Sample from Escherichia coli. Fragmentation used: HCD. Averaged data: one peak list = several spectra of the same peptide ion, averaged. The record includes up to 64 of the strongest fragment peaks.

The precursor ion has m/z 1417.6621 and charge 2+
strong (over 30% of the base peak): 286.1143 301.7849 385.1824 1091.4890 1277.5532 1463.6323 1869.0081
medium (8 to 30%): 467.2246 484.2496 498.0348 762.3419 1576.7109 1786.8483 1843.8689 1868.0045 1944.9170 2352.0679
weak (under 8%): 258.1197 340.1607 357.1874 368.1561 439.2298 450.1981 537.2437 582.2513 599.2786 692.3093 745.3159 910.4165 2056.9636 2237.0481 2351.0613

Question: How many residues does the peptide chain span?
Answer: Its length is 26 residues.

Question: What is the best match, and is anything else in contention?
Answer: NGNVVDYQTGPIIWGEPGTNGQHAFY, probability 0.99

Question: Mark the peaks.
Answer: 537.2437: y4, 1091.4890: y10, 1277.5532: y12, 1463.6323: y13, 1576.7109: y14, 1786.8483: y16, 1843.8689: y17, 1944.9170: y18, 2351.0613: y21, 286.1143: b3, 385.1824: b4, 484.2496: b5, 599.2786: b6, 762.3419: b7, 368.1561: b4-17, 467.2246: b5-17, 582.2513: b6-17, 745.3159: b7-17, 258.1197: a3, 357.1874: a4, 450.1981: int YQTG, 2352.0679: y21 iso1

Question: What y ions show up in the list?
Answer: y4, y10, y12, y13, y14, y16, y17, y18 and y21.

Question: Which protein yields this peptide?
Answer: Glucose-6-phosphate isomerase (pgi, P0A6T1), residues 364 to 389.

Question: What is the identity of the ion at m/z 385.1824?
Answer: m/z 385.1824 represents b4, namely the first 4 residues (NGNV), charge 1+.